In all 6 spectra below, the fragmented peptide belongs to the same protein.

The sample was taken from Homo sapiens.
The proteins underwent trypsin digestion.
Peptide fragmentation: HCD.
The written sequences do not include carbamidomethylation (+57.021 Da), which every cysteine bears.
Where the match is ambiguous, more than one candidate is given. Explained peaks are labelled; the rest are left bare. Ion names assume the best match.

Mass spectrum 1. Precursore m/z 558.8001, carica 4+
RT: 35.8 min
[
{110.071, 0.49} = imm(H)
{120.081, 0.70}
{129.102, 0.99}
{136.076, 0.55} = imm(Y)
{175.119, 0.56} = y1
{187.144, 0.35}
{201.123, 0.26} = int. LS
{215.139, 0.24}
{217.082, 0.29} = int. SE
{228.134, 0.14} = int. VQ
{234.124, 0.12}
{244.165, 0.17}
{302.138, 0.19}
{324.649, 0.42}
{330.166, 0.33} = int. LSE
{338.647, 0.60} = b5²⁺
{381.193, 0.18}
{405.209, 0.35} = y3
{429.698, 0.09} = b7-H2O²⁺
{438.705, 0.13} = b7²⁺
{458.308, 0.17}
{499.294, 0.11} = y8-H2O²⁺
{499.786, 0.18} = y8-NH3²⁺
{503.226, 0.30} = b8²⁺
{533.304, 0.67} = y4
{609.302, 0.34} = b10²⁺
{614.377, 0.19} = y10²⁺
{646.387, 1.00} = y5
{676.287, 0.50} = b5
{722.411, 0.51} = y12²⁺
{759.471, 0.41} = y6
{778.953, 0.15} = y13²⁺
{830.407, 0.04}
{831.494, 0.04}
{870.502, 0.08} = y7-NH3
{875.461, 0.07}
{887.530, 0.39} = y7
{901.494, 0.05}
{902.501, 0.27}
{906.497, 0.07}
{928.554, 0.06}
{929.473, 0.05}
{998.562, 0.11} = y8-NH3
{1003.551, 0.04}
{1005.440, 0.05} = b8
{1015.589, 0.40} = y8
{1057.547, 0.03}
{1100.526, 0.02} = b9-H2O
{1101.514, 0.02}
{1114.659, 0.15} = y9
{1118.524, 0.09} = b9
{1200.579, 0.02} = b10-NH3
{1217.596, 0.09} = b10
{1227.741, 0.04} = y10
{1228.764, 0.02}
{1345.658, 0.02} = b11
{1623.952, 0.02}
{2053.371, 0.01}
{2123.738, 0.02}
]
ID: CKSYHLSELVQQILKTER
Est. probability: 0.98
Competing matches: none

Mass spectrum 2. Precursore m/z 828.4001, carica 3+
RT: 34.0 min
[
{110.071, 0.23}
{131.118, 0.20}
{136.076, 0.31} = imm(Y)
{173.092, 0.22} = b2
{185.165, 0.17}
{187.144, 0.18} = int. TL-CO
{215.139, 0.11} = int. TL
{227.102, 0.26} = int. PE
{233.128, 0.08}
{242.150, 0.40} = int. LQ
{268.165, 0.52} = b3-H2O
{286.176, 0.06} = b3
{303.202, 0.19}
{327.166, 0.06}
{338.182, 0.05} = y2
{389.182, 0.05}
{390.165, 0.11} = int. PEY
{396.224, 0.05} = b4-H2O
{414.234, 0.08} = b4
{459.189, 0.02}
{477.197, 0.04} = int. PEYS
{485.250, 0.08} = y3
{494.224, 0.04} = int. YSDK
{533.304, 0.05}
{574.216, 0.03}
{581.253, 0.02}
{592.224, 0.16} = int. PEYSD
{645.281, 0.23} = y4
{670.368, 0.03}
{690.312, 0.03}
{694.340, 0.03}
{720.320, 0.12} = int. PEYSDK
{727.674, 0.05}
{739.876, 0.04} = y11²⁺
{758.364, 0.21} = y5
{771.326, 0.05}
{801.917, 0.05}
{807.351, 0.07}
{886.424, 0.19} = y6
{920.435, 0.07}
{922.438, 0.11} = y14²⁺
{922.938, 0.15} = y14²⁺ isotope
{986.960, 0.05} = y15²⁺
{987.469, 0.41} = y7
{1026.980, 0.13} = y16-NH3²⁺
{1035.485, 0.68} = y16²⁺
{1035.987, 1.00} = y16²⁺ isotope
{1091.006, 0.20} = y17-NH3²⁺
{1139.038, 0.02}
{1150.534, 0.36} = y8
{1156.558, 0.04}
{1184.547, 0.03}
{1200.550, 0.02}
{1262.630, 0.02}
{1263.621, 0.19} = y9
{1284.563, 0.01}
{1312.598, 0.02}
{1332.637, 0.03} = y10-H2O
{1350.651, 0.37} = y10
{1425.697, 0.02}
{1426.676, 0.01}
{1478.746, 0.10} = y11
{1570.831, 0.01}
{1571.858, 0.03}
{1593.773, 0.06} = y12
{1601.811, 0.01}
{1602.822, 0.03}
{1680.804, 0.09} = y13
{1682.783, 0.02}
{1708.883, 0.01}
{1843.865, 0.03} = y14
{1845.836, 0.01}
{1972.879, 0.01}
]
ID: ATLQPEYSDKSLYTQLCFYR
Est. probability: 0.99
Competing matches: none

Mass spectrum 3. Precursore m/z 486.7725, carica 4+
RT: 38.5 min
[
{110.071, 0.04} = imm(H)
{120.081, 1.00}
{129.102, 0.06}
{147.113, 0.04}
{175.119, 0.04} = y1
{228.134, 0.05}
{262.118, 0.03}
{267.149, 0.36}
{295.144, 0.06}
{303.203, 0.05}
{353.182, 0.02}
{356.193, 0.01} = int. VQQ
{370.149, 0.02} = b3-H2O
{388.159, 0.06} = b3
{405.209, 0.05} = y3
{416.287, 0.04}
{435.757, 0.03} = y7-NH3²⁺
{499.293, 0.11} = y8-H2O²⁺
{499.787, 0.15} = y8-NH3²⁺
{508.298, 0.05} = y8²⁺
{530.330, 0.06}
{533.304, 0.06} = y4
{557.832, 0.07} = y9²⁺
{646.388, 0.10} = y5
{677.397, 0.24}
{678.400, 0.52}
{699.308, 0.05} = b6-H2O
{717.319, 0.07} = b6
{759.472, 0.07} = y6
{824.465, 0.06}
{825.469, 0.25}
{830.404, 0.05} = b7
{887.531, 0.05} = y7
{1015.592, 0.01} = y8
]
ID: SYHLSELVQQILKTER
Est. probability: 0.99
Competing matches: none

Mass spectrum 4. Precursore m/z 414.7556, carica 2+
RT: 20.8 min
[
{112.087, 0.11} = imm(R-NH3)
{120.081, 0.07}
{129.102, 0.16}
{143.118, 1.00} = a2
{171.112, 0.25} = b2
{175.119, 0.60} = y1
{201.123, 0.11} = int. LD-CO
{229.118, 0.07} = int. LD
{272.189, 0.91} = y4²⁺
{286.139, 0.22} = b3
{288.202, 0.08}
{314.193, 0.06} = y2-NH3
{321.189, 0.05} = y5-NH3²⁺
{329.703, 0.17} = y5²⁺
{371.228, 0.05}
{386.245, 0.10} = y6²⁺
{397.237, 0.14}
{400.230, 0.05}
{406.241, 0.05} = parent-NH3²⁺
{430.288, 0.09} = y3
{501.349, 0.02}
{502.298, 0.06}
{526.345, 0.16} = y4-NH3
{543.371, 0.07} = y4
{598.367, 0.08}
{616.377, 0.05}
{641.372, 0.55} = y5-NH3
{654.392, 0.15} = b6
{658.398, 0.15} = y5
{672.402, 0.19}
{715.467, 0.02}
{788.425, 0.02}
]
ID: GLDIVRR
Est. probability: 0.98
Competing matches: none

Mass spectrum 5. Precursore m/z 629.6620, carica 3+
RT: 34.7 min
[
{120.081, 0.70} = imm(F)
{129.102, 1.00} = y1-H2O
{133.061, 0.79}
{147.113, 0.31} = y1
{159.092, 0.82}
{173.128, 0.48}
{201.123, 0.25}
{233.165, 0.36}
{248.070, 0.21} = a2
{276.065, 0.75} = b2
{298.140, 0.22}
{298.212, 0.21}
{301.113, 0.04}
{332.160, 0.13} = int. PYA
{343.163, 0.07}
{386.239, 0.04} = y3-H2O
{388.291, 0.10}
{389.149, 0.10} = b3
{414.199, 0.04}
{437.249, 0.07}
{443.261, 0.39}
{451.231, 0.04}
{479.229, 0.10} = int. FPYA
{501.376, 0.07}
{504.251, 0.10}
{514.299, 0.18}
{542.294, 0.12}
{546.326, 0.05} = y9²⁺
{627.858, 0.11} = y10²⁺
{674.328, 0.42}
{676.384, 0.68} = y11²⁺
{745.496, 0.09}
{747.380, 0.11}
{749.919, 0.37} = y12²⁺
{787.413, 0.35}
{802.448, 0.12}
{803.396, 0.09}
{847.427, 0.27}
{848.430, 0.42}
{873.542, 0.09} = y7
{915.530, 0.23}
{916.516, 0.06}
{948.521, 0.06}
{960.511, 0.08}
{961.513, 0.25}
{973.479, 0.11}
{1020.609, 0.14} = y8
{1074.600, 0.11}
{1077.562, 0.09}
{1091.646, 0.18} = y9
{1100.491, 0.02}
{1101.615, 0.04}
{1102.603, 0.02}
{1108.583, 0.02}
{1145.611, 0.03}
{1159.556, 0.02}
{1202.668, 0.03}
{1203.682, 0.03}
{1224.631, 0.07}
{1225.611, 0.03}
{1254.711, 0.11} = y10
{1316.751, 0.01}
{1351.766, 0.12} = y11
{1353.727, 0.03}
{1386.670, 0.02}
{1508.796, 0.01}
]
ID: DCIFPYAFKEVIEKK
Est. probability: 0.99
Competing matches: none

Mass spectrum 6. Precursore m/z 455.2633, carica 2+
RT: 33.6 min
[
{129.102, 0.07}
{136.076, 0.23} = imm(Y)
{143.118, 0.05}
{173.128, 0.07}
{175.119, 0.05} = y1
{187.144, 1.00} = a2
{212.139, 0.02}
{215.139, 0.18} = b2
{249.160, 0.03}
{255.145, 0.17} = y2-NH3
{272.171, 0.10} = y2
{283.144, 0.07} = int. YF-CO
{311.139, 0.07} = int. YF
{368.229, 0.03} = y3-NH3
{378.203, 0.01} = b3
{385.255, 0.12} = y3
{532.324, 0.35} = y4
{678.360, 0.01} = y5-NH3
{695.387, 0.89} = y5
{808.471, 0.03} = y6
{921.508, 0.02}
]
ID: TLYFLPR
Est. probability: 0.99
Competing matches: none

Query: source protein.
DNA polymerase alpha catalytic subunit (POLA1, P09884).

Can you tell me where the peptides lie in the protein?
TLYFLPR (386-392), DCIFPYAFKEVIEKK (591-605), CKSYHLSELVQQILKTER (703-720), SYHLSELVQQILKTER (705-720), GLDIVRR (1076-1082), ATLQPEYSDKSLYTQLCFYR (1377-1396).

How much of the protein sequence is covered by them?
Covered: 67 of 1462 residues = 5%.